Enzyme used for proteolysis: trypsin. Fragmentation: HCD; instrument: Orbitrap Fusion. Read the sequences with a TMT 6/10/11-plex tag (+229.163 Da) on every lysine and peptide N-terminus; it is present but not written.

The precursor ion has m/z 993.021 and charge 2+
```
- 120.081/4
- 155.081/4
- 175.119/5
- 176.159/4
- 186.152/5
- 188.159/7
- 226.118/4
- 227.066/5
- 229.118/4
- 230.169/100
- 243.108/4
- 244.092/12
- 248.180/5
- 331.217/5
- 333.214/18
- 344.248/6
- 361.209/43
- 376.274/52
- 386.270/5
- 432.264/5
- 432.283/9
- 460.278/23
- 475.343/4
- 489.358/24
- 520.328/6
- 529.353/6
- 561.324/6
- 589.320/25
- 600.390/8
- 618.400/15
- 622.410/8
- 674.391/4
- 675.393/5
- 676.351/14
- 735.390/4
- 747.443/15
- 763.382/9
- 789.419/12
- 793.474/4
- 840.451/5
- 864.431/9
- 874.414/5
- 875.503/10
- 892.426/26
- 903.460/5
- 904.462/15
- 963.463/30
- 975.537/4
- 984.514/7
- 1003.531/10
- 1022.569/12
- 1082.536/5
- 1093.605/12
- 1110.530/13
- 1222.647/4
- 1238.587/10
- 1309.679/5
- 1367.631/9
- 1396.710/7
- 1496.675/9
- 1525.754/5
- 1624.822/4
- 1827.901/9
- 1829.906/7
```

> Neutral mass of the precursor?
Using (m/z − 1.00728) × 2, the mass is 1984.027 Da.

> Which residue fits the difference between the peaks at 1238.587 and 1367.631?
Here the gap is 129.044, a match for glutamate (E) with its residue mass of 129.043.

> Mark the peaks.
376.274: y_1 +K, 489.358: y_2 +L, 618.400: y_3 +E, 747.443: y_4 +E, 875.503: y_5 +Q, 1022.569: y_6 +F, 1093.605: y_7 +A, 1222.647: y_8 +E, 1309.679: y_9 +S, 1396.710: y_10 +S, 1525.754: y_11 +E, 1624.822: y_12 +V, 361.209: b_1 +M, 460.278: b_2 +V, 589.320: b_3 +E, 676.351: b_4 +S, 763.382: b_5 +S, 892.426: b_6 +E, 963.463: b_7 +A, 1110.530: b_8 +F, 1238.587: b_9 +Q, 1367.631: b_10 +E, 1496.675: b_11 +E, 600.390: y_3-H2O, 874.414: b_6-H2O, 333.214: a_1, 432.283: a_2, 561.324: a_3, 735.390: a_5, 864.431: a_6, 1082.536: a_8, 229.118: VE internal, 120.081: F immonium, 230.169: cleaved tag

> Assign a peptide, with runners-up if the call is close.
MVESSEAFQEELK (99%)